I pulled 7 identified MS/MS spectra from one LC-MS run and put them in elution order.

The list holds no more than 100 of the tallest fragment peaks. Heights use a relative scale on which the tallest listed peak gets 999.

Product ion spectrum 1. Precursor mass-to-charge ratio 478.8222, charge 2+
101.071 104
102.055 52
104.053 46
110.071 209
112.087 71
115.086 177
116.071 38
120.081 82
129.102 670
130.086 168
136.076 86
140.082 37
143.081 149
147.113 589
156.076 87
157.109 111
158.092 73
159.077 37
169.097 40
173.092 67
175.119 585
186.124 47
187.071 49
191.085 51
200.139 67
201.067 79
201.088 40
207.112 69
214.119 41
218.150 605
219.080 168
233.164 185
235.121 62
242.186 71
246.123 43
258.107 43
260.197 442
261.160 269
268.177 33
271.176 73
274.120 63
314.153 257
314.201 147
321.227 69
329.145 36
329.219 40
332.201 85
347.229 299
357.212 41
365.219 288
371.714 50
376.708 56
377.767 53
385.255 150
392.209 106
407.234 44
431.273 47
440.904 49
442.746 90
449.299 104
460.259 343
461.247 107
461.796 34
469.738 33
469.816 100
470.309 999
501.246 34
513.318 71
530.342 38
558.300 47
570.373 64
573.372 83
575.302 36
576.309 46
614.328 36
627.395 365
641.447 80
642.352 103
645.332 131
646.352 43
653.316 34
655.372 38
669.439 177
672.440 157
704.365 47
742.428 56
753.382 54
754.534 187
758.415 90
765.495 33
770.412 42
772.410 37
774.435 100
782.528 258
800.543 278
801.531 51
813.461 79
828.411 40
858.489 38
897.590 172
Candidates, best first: {"RKVSVVLR": "99%"}
Elemental formula: C42H81N15O10
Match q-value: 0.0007
Labelled peaks: 175.12 (y1), 573.37 (y5), 672.44 (y6), 800.54 (y7), 570.37 (b5), 669.44 (b6), 782.53 (b7), 157.11 (y1-H2O), 158.09 (y1-NH3), 271.18 (y2-NH3), 268.18 (b2-NH3), 765.50 (b7-NH3), 641.45 (a6), 754.53 (a7), 469.82 (precursor-H2O²⁺), 470.31 (precursor-NH3²⁺), 112.09 (Imm-R-NH3)

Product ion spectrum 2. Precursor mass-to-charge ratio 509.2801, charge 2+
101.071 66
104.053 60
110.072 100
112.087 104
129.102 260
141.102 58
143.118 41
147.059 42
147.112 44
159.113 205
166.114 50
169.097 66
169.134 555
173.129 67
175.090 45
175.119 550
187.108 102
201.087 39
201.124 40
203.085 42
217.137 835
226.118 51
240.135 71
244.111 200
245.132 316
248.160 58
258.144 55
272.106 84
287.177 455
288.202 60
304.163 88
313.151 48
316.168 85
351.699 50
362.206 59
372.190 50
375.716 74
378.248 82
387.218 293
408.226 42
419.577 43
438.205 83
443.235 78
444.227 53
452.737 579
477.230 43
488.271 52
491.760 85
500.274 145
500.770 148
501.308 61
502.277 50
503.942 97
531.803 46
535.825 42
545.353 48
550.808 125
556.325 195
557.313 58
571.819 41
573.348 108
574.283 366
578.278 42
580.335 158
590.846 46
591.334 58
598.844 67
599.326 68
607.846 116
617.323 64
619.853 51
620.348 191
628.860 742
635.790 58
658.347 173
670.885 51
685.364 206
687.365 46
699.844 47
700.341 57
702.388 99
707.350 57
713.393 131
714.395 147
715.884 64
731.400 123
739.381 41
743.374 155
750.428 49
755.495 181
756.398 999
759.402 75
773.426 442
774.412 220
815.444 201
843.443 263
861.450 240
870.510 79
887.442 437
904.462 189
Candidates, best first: {"LMAELRER": "99%"}
Elemental formula: C42H76N14O13S
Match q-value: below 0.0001
Labelled peaks: 175.12 (y1), 304.16 (y2), 573.35 (y4), 287.18 (y4²⁺), 702.39 (y5), 351.70 (y5²⁺), 773.43 (y6), 387.22 (y6²⁺), 904.46 (y7), 452.74 (y7²⁺), 245.13 (b2), 316.17 (b3), 714.40 (b6), 843.44 (b7), 443.24 (y3-NH3), 556.33 (y4-NH3), 685.36 (y5-NH3), 756.40 (y6-NH3), 887.44 (y7-NH3), 444.23 (y7-NH3²⁺), 217.14 (a2), 815.44 (a7), 500.27 (precursor-H2O²⁺), 500.77 (precursor-NH3²⁺), 175.09 (internal MA-CO), 201.09 (internal AE), 203.09 (internal MA), 104.05 (Imm-M), 112.09 (Imm-R-NH3)

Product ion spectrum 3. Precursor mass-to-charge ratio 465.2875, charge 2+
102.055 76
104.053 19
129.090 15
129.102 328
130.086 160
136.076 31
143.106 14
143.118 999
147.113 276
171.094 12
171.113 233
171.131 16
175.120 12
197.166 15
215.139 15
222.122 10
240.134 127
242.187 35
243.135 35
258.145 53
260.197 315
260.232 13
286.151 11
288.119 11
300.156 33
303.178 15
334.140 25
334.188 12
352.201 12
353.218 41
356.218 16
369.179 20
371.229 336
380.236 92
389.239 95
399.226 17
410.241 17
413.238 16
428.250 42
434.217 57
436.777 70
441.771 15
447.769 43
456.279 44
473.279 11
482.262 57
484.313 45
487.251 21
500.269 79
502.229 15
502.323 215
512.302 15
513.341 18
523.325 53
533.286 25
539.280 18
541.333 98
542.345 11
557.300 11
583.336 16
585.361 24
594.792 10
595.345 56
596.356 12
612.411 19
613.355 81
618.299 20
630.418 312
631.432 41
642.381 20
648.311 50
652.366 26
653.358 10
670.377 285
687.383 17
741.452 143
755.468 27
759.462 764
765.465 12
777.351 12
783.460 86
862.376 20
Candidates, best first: {"GIEKIELK": "99%"}
Elemental formula: C42H76N10O13
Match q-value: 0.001
Labelled peaks: 147.11 (y1), 260.20 (y2), 389.24 (y3), 502.32 (y4), 630.42 (y5), 759.46 (y6), 380.24 (y6²⁺), 436.78 (y7²⁺), 171.11 (b2), 300.16 (b3), 428.25 (b4), 541.33 (b5), 670.38 (b6), 783.46 (b7), 129.10 (y1-H2O), 130.09 (y1-NH3), 242.19 (y2-H2O), 371.23 (y3-H2O), 484.31 (y4-H2O), 612.41 (y5-H2O), 741.45 (y6-H2O), 410.24 (b4-H2O), 523.33 (b5-H2O), 652.37 (b6-H2O), 143.12 (a2), 513.34 (a5), 642.38 (a6), 755.47 (a7), 456.28 (precursor-H2O²⁺), 215.14 (internal IE-CO), 240.13 (internal EK-H2O), 243.14 (internal IE), 258.15 (internal EK), 356.22 (internal IEL), 500.27 (internal EKIE), 102.06 (Imm-E)
Likely co-fragmented peptide: AKTADMEDVMQR [z=3] - 175.12 (y1), 303.18 (y2), 434.22 (y3), 487.25 (b5), 533.29 (y4), 648.31 (y5), 777.35 (y6)

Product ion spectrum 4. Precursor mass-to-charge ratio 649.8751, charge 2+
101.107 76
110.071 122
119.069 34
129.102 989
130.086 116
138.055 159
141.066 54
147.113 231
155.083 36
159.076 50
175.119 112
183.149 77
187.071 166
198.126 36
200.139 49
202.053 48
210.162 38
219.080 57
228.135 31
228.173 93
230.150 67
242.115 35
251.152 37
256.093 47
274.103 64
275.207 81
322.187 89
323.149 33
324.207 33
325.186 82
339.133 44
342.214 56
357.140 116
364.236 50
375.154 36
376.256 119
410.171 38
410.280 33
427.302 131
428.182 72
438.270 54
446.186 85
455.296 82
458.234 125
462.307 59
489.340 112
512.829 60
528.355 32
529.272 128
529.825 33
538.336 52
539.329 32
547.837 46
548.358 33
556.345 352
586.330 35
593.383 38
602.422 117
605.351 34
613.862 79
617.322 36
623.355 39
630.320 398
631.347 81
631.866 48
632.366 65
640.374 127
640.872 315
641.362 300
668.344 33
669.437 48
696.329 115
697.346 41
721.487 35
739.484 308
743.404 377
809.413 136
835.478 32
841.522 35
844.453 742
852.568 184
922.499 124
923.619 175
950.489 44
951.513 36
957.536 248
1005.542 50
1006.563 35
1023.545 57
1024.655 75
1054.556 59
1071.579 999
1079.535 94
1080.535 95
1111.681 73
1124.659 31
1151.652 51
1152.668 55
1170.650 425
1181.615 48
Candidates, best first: {"KVNLTITAGPER": "99%"}
Elemental formula: C56H99N17O18
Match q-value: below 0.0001
Labelled peaks: 175.12 (y1), 458.23 (y4), 529.27 (y5), 630.32 (y6), 743.40 (y7), 844.45 (y8), 957.54 (y9), 1071.58 (y10), 1170.65 (y11), 228.17 (b2), 342.21 (b3), 455.30 (b4), 556.35 (b5), 841.52 (b8), 1054.56 (y10-NH3), 210.16 (b2-H2O), 324.21 (b3-H2O), 325.19 (b3-NH3), 438.27 (b4-NH3), 538.34 (b5-H2O), 101.11 (a1), 427.30 (a4), 640.87 (precursor-H2O²⁺), 641.36 (precursor-NH3²⁺), 155.08 (internal GP), 200.14 (internal NL-CO), 228.14 (internal NL)
Likely co-fragmented peptide: ADSTALHLLTKK [z=2] - 147.11 (y1), 187.07 (b2), 274.10 (b3), 275.21 (y2), 376.26 (y3), 446.19 (b5), 489.34 (y4), 602.42 (y5), 696.33 (b7), 739.48 (y6), 809.41 (b8), 852.57 (y7), 922.50 (b9), 1023.55 (b10), 1024.66 (y9), 1111.68 (y10)

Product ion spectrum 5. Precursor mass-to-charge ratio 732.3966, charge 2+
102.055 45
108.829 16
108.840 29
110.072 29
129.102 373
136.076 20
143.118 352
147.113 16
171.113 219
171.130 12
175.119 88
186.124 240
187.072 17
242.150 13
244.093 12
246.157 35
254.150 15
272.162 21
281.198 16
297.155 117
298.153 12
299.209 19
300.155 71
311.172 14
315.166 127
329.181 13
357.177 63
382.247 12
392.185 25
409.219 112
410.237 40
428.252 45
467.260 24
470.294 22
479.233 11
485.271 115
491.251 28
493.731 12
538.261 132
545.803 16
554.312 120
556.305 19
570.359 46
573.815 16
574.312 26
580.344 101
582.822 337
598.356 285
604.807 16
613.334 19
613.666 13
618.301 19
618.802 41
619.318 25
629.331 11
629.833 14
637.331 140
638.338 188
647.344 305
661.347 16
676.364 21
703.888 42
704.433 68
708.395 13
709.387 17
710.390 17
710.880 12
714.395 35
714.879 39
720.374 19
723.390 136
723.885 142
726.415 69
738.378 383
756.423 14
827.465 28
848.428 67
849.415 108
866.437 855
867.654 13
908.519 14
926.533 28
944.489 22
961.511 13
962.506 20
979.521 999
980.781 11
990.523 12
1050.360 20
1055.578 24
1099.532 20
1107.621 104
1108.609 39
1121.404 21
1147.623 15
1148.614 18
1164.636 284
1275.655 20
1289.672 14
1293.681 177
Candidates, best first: {"GIEGKIQTVEYAR": "99%"}
Elemental formula: C64H106N18O21
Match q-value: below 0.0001
Labelled peaks: 175.12 (y1), 246.16 (y2), 409.22 (y3), 538.26 (y4), 637.33 (y5), 738.38 (y6), 866.44 (y7), 979.52 (y8), 1107.62 (y9), 554.31 (y9²⁺), 1164.64 (y10), 582.82 (y10²⁺), 1293.68 (y11), 647.34 (y11²⁺), 703.89 (y12²⁺), 171.11 (b2), 300.16 (b3), 357.18 (b4), 485.27 (b5), 598.36 (b6), 726.42 (b7), 827.47 (b8), 926.53 (b9), 1055.58 (b10), 1289.67 (b12), 619.32 (y5-H2O), 720.37 (y6-H2O), 848.43 (y7-H2O), 849.42 (y7-NH3), 961.51 (y8-H2O), 545.80 (y9-NH3²⁺), 573.82 (y10-H2O²⁺), 574.31 (y10-NH3²⁺), 638.34 (y11-H2O²⁺), 467.26 (b5-H2O), 580.34 (b6-H2O), 709.39 (b7-NH3), 908.52 (b9-H2O), 143.12 (a2), 272.16 (a3), 329.18 (a4), 570.36 (a6), 723.39 (precursor-H2O²⁺), 723.89 (precursor-NH3²⁺), 186.12 (internal GK), 187.07 (internal EG), 242.15 (internal IQ), 297.16 (internal EGK-H2O), 299.21 (internal GKI), 315.17 (internal EGK), 392.19 (internal VEY), 428.25 (internal IEGK), 102.06 (Imm-E), 136.08 (Imm-Y)

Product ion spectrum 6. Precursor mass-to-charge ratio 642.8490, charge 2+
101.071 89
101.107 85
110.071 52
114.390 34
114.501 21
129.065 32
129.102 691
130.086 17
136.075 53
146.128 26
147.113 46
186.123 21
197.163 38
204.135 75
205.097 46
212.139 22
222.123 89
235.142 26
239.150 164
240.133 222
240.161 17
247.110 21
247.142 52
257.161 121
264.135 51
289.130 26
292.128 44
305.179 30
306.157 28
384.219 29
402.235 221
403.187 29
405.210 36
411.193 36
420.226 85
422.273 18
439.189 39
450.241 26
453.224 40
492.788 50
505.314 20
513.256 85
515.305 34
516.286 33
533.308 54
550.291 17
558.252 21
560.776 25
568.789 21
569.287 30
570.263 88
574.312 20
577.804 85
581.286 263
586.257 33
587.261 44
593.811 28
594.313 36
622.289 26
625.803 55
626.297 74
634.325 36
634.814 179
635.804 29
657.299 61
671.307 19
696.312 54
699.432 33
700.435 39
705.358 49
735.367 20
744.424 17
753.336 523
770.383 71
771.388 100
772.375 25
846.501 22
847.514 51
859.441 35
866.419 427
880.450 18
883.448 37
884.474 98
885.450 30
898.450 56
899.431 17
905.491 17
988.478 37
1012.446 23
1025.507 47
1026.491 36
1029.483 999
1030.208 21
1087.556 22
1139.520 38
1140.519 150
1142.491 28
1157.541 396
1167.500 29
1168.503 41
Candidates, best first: {"VSDHFAIIPTGK": "90%"}
Elemental formula: C59H93N15O17
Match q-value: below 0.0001
Labelled peaks: 147.11 (y1), 204.14 (y2), 305.18 (y3), 402.24 (y4), 699.43 (y7), 846.50 (y8), 439.19 (b4), 586.26 (b5), 657.30 (b6), 770.38 (b7), 129.10 (y1-H2O), 130.09 (y1-NH3), 186.12 (y2-H2O), 384.22 (y4-H2O), 634.33 (precursor-NH3²⁺), 101.11 (Imm-K), 110.07 (Imm-H)

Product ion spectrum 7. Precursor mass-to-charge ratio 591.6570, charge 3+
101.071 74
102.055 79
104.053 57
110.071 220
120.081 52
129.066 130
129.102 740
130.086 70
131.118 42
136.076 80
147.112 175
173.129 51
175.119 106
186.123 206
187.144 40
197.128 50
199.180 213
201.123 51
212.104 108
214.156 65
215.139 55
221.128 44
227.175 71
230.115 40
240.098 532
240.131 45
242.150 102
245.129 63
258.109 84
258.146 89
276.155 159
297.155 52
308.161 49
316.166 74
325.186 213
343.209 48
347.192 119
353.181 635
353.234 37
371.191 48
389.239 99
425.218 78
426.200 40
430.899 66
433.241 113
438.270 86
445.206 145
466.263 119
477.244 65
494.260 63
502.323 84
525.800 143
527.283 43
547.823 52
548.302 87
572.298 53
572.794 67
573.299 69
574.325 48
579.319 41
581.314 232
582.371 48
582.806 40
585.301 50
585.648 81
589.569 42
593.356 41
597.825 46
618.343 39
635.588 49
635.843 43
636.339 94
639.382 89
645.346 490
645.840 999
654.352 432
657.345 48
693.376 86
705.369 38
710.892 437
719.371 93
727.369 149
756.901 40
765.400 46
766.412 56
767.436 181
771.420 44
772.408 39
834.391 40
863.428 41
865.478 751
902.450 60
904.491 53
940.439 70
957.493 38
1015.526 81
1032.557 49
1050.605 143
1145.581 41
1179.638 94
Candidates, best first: {"(pyro)-QQLIQEGKPEHLLEK": "99%"}
Elemental formula: C79H129N21O25
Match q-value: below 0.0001
Labelled peaks: 147.11 (y1), 276.16 (y2), 389.24 (y3), 502.32 (y4), 639.38 (y5), 865.48 (y7), 433.24 (y7²⁺), 525.80 (y9²⁺), 1179.64 (y10), 654.35 (y11²⁺), 710.89 (y12²⁺), 767.44 (y13²⁺), 240.10 (b2), 353.18 (b3), 466.26 (b4), 129.10 (y1-H2O), 130.09 (y1-NH3), 258.15 (y2-H2O), 581.31 (y10-H2O²⁺), 645.35 (y11-H2O²⁺), 645.84 (y11-NH3²⁺), 212.10 (a2), 325.19 (a3), 438.27 (a4), 585.65 (precursor-H2O³⁺), 186.12 (internal GK), 199.18 (internal LI-CO), 214.16 (internal QL-CO), 227.18 (internal LI), 230.12 (internal QE-CO), 242.15 (internal QL), 258.11 (internal QE), 371.19 (internal IQE), 477.24 (internal PEHL), 719.37 (internal PEHLLE), 101.07 (Imm-Q), 102.06 (Imm-E), 110.07 (Imm-H)

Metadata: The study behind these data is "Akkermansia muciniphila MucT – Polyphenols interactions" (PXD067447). The sample is from Akkermansia muciniphila ATCC BAA-835. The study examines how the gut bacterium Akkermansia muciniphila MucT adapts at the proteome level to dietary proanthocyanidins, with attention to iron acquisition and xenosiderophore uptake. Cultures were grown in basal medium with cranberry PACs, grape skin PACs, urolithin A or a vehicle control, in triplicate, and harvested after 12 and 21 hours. Cell pellets lysed by sonication in Tris buffer, proteins reduced, alkylated and trypsin digested; peptides analysed by nanoLC-MS/MS on an nLC1000 with an Orbitrap Exploris 480. Experimental condition: strain: MucT (ATCC BAA-835); material: cells; medium: basal medium; treatment: vehicle control; time: 12 h. Proteolysis: trypsin. Precursors were fragmented using HCD; instrument: Orbitrap Exploris 480.